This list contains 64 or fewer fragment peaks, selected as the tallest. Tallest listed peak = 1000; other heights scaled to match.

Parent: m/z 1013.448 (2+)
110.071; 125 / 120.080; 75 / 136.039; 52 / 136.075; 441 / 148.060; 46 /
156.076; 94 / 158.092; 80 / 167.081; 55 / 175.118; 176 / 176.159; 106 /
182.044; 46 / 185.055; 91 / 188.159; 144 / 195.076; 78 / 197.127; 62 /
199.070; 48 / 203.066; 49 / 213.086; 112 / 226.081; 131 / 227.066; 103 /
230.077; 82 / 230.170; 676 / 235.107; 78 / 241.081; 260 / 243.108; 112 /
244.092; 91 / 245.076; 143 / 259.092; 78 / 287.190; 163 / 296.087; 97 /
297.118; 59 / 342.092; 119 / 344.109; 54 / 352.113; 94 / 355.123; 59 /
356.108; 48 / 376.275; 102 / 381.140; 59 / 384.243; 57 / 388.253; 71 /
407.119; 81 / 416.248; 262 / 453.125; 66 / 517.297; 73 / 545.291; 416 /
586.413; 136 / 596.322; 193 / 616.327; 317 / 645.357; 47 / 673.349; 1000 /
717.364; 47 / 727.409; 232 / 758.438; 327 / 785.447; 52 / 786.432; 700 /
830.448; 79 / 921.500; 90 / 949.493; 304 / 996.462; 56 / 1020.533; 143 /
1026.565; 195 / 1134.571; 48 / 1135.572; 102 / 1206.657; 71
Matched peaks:
b4	673.349
b5	786.432
whole tag	230.170
Y immonium	136.075
b2	545.291
a5	758.438
b3	616.327
b6	949.493
b1	416.248
int. EE-18	241.081
y2-17	245.076
b7	1020.533
int. NQ	243.108
y2-18	244.092
a6	921.500
int. DN	230.077
int. YA	235.107
int. EE	259.092
a2	517.297
a1	388.253
b8	1134.571
a4	645.357
y1	148.060
Ranking: {"[+229.1629]-WEAGIYANQEEEDNE": 0.99}
Mods: a TMT 6/10/11-plex tag on the N-terminus
Formula: C84[13C]4H125N20[15N]O34
Theoretical neutral mass: 2024.8802 Da
Bonds covered: 9 of 14
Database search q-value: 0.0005
Source protein: PALM2-AKAP2 fusion protein (PALM2AKAP2, Q9Y2D5)
Residues: 1089-1103
Neutral mass: 2024.881 Da
Order taken from the database: Q9-N14

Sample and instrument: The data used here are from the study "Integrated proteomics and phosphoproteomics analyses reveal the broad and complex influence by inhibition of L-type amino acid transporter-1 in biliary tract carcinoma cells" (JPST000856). The analysed material came from Homo sapiens. Experimental condition: strain: KKU-213; material: biliary tract cancer cells; extract: whole proteome. Enzymatic digestion was performed using trypsin. Instrument used: Q Exactive.